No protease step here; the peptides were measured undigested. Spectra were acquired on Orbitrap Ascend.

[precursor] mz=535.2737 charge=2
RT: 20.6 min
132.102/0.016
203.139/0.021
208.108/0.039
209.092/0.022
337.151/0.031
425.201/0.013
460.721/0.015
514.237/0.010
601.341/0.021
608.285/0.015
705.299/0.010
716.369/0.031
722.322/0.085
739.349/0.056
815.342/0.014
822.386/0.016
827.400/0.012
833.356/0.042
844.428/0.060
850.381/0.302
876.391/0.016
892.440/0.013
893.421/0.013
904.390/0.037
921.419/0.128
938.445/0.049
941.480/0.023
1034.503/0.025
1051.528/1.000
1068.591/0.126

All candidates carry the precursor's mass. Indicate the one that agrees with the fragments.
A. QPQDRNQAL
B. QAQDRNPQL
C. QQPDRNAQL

Select A (QPQDRNQAL). Matching the b and y ions to the spectrum gives 8 for A, 3 for B and 6 for C.

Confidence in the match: secure, 99%
Identified fragments:
ion	m/z
y1	132.102
y2	203.139
b2-H2O	208.108
b2-NH3	209.092
b3-NH3	337.151
b7-H2O 2+	425.201
b8-H2O 2+	460.721
int. QDRN	514.237
y5	601.341
b5-NH3	608.285
y6	716.369
b6-NH3	722.322
b6	739.349
y7-NH3	827.400
y7	844.428
b7-NH3	850.381
b8-NH3	921.419
b8	938.445
y8	941.480